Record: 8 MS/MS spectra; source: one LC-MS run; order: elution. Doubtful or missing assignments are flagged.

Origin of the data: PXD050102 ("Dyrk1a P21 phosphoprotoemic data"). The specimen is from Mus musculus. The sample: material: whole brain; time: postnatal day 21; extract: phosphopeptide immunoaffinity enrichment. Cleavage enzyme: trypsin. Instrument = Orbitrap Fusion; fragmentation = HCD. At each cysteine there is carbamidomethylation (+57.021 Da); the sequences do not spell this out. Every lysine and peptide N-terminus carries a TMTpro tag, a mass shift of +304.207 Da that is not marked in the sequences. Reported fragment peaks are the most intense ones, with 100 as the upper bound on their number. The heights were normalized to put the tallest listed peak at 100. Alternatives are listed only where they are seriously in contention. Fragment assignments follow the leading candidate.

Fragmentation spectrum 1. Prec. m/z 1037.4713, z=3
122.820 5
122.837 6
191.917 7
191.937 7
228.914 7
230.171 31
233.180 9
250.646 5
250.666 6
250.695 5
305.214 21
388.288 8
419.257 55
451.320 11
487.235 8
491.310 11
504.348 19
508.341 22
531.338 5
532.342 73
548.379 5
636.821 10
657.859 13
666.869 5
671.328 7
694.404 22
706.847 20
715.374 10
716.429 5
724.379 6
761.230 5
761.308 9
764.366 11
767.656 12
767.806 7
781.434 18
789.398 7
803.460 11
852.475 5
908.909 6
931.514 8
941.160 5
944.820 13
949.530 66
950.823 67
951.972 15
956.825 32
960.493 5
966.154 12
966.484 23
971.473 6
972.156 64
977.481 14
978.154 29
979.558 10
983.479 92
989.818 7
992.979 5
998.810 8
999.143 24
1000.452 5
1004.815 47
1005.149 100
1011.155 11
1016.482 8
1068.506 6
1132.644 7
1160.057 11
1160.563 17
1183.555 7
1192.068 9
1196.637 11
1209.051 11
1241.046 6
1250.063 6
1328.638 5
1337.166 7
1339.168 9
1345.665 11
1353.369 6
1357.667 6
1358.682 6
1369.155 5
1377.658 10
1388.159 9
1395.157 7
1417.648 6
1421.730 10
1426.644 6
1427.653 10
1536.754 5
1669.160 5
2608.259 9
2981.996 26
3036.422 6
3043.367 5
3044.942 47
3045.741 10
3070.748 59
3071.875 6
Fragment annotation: 305.214 tag ion; 419.257 b1; 451.320 y1; 491.310 y2-NH3; 504.348 a2; 508.341 y2; 532.342 b2; 636.821 y9^2+; 671.328 y10-H3PO4^2+; 694.404 y4; 706.847 y11-H3PO4^2+; 716.429 b4; 764.366 y12-H3PO4^2+; 781.434 y5; 803.460 b5; 852.475 y6; 908.909 y15-H3PO4^2+; 931.514 y7-H2O; 949.530 y7; 1004.815 precursor-H3PO4^3+; 1005.149 precursor-H3PO4^3+ isotope; 1196.637 b8; 1241.046 y21-H3PO4^2+; 1421.730 b11-CH4SO; 1536.754 b12-CH4SO
Rank 1: NLPSSM[+15.9949]FVSSDDAS[+79.9663]RS[+79.9663]PASGEGK, probability 85%; alternatively NLPSSM[+15.9949]FVSS[+79.9663]DDASRS[+79.9663]PASGEGK, probability 5%; alternatively NLPSSM[+15.9949]FVS[+79.9663]SDDASRS[+79.9663]PASGEGK, probability 5%
Molecular formula: C111[13C]14H204N30[15N]4O51P2S
Residues the ladder does not order: P3-S4, M6-V8, S9-S14, R15-S16, G20-E21

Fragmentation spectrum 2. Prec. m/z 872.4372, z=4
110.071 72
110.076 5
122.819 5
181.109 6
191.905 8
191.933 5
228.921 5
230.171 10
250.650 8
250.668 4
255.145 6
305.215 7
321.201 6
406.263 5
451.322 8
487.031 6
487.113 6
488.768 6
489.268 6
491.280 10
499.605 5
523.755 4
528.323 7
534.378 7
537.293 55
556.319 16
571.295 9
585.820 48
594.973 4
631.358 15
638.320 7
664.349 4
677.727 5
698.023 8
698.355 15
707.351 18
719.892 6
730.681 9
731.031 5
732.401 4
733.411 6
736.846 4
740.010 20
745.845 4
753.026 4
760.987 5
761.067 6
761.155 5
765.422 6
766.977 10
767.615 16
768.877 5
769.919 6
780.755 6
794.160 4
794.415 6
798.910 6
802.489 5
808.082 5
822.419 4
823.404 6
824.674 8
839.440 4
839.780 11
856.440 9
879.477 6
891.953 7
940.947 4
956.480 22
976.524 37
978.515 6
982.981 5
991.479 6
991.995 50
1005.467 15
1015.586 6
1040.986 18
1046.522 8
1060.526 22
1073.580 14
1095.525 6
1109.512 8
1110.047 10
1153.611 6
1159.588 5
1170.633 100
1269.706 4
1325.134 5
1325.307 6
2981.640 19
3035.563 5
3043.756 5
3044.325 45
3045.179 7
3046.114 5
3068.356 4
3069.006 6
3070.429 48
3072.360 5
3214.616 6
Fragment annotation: 110.071 imm H; 255.145 y2-NH3; 305.215 tag ion; 406.263 b1; 488.768 y8^2+; 489.268 y8^2+ isotope; 537.293 y9^2+; 585.820 y10^2+; 631.358 y5; 664.349 b3; 719.892 b8-H3PO4^2+; 732.401 y6; 740.010 b15^3+; 768.877 b8^2+; 822.419 b5; 839.440 y15^2+; 856.440 b11-H3PO4^2+; 879.477 y7; 891.953 b12-H3PO4^2+; 940.947 b12^2+; 956.480 b13-H3PO4^2+; 976.524 y8; 991.995 b14-H3PO4^2+; 1005.467 b13^2+; 1040.986 b14^2+; 1060.526 b15-H3PO4^2+; 1073.580 y9; 1109.512 b15^2+; 1153.611 y10-NH3; 1170.633 y10; 1269.706 y11; 3214.616 b25-H3PO4
Rank 1: TEESAS[+79.9663]DKGSEAEAHVPPPFTPYVPR, probability 75%; alternatively TEES[+79.9663]ASDKGSEAEAHVPPPFTPYVPR, probability 20%

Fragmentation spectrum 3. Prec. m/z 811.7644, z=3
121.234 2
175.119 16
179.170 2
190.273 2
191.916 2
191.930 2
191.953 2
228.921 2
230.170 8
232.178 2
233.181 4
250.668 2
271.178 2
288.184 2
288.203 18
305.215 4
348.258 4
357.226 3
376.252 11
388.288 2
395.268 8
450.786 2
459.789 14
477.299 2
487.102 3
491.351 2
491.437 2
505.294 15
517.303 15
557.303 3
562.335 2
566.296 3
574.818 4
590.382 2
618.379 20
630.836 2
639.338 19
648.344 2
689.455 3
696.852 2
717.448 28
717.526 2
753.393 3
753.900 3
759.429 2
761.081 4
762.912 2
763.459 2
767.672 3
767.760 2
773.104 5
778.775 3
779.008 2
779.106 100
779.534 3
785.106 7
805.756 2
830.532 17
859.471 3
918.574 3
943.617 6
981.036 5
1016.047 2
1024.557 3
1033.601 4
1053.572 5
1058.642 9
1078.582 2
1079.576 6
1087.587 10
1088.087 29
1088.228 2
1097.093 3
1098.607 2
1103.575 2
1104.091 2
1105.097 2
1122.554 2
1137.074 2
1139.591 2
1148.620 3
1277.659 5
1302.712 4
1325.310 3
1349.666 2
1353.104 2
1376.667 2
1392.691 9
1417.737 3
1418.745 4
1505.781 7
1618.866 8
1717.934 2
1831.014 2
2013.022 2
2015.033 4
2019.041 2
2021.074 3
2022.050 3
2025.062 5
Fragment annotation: 175.119 y1; 271.178 y2-NH3; 288.203 y2; 305.215 tag ion; 348.258 a1; 357.226 y3-H3PO4; 376.252 b1; 395.268 y4-H3PO4^2+; 459.789 y5-H3PO4^2+; 477.299 a2; 505.294 b2; 517.303 y6-H3PO4^2+; 566.296 y6^2+; 574.818 y7-H3PO4^2+; 590.382 a3; 618.379 b3; 639.338 y8-H3PO4^2+; 689.455 a4; 696.852 y9-H3PO4^2+; 717.448 b4; 753.393 y10-H3PO4^2+; 753.900 y10-H3PO4^2+ isotope; 779.106 precursor-H3PO4^3+; 805.756 precursor-H2O^3+; 830.532 b5; 859.471 y12-H3PO4^2+; 918.574 y5-H3PO4; 943.617 b6; 981.036 b12-H2O^2+; 1024.557 b13-H3PO4^2+; 1033.601 y6-H3PO4; 1058.642 b7; 1148.620 y7-H3PO4; 1277.659 y8-H3PO4; 1302.712 b9; 1392.691 y9-H3PO4; 1417.737 b10; 1418.745 b10 isotope; 1505.781 y10-H3PO4; 1618.866 y11-H3PO4; 1717.934 y12-H3PO4; 1831.014 y13-H3PO4
Rank 1: AELVLIDEDDEKS[+79.9663]LR, probability 99%
Molecular formula: C90[13C]14H176N21[15N]4O38P
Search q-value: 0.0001
Residues the ladder does not order: E8-D9, E11-S13

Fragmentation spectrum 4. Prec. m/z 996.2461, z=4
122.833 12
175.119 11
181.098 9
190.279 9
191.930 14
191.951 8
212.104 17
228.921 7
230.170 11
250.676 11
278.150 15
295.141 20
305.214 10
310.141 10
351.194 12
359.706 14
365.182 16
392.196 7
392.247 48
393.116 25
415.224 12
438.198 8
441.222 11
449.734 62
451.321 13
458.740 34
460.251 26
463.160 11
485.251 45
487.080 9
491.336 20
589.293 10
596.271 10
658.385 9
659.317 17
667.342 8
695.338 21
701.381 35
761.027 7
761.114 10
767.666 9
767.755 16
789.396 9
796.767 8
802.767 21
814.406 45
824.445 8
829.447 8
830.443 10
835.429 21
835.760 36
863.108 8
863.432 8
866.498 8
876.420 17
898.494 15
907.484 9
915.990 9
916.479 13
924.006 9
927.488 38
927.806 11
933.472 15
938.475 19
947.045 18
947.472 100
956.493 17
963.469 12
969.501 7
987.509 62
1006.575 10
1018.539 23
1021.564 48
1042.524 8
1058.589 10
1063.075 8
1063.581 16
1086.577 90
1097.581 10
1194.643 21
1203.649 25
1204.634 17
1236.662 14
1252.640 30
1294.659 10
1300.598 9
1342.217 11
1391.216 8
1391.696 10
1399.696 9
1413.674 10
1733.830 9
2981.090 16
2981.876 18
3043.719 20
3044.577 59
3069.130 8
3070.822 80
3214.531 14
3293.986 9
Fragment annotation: 175.119 y1; 305.214 tag ion; 310.141 internal-PPD; 392.247 b1; 393.116 internal-PNT[+79.9663]; 438.198 internal-PPDQ; 460.251 y4; 463.160 internal-T[+79.9663]PPS; 589.293 y5; 596.271 internal-PPDQSA; 701.381 b4; 814.406 y7; 829.447 b5; 835.429 y19^3+; 835.760 y19^3+ isotope; 916.479 b6; 927.488 y8; 969.501 b7-H2O; 987.509 b7; 1021.564 y15^2+; 1042.524 y9; 1058.589 a8; 1063.075 y16-H3PO4^2+; 1063.581 y16-H3PO4^2+ isotope; 1086.577 b8; 1203.649 y19-H3PO4^2+; 1252.640 y19^2+; 1300.598 y11; 1399.696 y22-H3PO4^2+; 1413.674 y12
Rank 1: SPPDQSAVPNT[+79.9663]PPST[+79.9663]PVKLEEDLPQEPTSR, probability 90%; alternatively SPPDQSAVPNT[+79.9663]PPS[+79.9663]TPVKLEEDLPQEPTSR, probability 10%
Molecular formula: C154[13C]14H273N39[15N]4O63P2
Residues the ladder does not order: P2-D4, P9-T11, P12-T15, P16-K18, P24-Q25, P27-S29

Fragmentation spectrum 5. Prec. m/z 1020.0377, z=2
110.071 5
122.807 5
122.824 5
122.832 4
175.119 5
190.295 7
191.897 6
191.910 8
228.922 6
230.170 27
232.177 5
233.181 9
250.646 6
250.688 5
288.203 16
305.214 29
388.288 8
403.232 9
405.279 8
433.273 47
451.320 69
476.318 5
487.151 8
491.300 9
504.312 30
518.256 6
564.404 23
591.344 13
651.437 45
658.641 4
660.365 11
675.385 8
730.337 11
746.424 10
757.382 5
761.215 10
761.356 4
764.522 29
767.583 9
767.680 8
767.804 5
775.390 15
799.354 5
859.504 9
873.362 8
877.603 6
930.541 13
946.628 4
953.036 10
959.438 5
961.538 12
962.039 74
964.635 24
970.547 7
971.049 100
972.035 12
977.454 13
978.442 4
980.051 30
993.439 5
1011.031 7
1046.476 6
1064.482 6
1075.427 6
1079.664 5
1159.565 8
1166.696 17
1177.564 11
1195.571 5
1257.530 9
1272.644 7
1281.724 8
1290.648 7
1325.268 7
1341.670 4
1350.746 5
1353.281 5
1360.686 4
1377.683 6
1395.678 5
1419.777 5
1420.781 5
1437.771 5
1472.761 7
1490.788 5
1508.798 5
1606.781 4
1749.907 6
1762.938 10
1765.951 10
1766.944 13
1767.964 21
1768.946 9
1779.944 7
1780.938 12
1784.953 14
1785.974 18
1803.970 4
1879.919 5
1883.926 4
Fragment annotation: 305.214 tag ion; 405.279 a1; 433.273 b1; 451.320 y1; 476.318 a2; 504.312 b2; 564.404 y2; 591.344 b3; 651.437 y3; 660.365 b4-H3PO4; 764.522 y4; 775.390 b5-H3PO4; 873.362 b5; 877.603 y5; 946.628 y6-H2O; 964.635 y6; 971.049 precursor-H3PO4^2+; 977.454 b7-H3PO4; 1011.031 precursor-H2O^2+; 1064.482 b8-H3PO4; 1075.427 b7; 1079.664 y7; 1166.696 y8; 1177.564 b9-H3PO4; 1257.530 b9-H2O; 1281.724 y9; 1290.648 b10-H3PO4; 1350.746 y10-H3PO4; 1377.683 b11-H3PO4; 1437.771 y11-H3PO4; 1606.781 y12
Rank 1: QASS[+79.9663]DSDSILSLK, probability 98%
Molecular formula: C71[13C]14H146N17[15N]4O33P
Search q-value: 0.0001
Residues the ladder does not order: none

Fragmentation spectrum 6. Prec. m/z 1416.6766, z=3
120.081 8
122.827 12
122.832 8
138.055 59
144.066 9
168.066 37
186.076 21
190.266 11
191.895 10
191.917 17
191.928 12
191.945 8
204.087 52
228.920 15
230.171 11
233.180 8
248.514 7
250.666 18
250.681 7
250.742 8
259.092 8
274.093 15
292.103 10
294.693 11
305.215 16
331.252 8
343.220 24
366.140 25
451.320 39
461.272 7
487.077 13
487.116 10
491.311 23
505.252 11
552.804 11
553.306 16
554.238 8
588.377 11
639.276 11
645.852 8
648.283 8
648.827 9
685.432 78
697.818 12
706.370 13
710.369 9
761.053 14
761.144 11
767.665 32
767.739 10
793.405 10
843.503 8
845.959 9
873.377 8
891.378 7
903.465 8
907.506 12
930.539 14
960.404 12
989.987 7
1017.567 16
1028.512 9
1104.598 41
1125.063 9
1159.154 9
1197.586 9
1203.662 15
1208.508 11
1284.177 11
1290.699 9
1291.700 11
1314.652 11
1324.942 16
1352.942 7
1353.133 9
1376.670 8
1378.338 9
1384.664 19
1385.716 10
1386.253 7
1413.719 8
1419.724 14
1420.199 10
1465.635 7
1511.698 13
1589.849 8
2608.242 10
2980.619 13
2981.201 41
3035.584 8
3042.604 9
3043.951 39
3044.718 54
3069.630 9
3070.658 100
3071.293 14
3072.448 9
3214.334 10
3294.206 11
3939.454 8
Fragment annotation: 120.081 imm F; 294.693 y2^2+; 305.215 tag ion; 343.220 y3^2+; 451.320 y1; 461.272 b2-H2O; 552.804 y8^2+; 588.377 y2; 645.852 y10^2+; 685.432 y3; 706.370 b5-H3PO4; 710.369 y11^2+; 793.405 b6-H3PO4; 843.503 y5; 845.959 y14^2+; 873.377 b6-H2O; 891.378 b6; 903.465 y15^2+; 930.539 y6; 960.404 b7-H2O; 1017.567 y7; 1104.598 y8; 1203.662 y9; 1208.508 b9-H2O; 1290.699 y10; 1291.700 y10 isotope; 1314.652 b11-H3PO4; 1413.719 b12-H3PO4; 1511.698 b12; 1589.849 y13; 2608.242 y23
Rank 1: SSSS[+79.9663]ASSFTSVVEETEGVDGDDTGLESVSSSGTPHK, probability 35%; alternatively SS[+79.9663]SSASSFTSVVEETEGVDGDDTGLESVSSSGTPHK, probability 25%; alternatively SSS[+79.9663]SASSFTSVVEETEGVDGDDTGLESVSSSGTPHK, probability 20%; alternatively S[+79.9663]SSSASSFTSVVEETEGVDGDDTGLESVSSSGTPHK, probability 10%

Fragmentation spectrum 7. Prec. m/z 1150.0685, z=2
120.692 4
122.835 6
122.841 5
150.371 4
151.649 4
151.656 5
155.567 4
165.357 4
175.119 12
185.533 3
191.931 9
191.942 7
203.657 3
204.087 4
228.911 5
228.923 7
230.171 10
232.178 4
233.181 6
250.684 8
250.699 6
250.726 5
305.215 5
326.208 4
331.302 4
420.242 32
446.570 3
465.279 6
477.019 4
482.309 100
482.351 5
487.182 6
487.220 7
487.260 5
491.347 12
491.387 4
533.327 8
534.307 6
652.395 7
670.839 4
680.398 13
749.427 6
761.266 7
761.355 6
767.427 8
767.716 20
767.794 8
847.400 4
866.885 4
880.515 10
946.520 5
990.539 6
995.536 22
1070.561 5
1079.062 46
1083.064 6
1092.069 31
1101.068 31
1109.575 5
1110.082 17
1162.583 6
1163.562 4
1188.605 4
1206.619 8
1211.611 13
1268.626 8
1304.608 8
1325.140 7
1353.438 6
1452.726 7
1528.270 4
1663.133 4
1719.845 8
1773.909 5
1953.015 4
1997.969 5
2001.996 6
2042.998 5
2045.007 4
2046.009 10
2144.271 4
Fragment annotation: 175.119 y1; 305.215 tag ion; 420.242 b1; 465.279 y4-NH3; 482.309 y4; 533.327 b2; 652.395 a3; 680.398 b3; 767.427 b4; 847.400 y7; 880.515 b5; 990.539 y10-H3PO4; 995.536 b6; 1101.068 precursor-H3PO4^2+; 1206.619 y12-H3PO4; 1211.611 b8; 1268.626 b9; 1452.726 b11; 1719.845 b14-H3PO4
Rank 1: DLFSLDSEGPSPTS[+79.9663]PPLR, probability 95%
Molecular formula: C92[13C]7H157N22[15N]2O36P
Residues the ladder does not order: S7-E8, P10-S11, P12-S14, P15-L17

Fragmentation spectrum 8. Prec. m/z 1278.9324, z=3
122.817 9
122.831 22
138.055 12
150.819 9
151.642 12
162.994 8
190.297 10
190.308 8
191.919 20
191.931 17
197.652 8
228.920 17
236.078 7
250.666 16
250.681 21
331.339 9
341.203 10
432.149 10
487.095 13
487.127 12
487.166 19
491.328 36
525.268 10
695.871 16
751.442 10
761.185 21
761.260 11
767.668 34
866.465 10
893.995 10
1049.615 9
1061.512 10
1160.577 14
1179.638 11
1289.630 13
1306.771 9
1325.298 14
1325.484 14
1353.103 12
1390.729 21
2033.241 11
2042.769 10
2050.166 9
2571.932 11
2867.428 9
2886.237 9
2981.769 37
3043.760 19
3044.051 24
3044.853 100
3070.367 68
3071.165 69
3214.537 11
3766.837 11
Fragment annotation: 695.871 y9^2+; 751.442 y3; 866.465 y4; 1061.512 b6; 1160.577 b7; 1289.630 b8; 1390.729 y9
Rank 1: STYEEFVEGTGS[+79.9663]LDEDTSLPEGLQDWNK, probability 20%; alternatively STYEEFVEGTGSLDEDTS[+79.9663]LPEGLQDWNK, probability 15%; alternatively STYEEFVEGT[+79.9663]GSLDEDTSLPEGLQDWNK, probability 15%; alternatively STYEEFVEGTGSLDEDT[+79.9663]SLPEGLQDWNK, probability 10%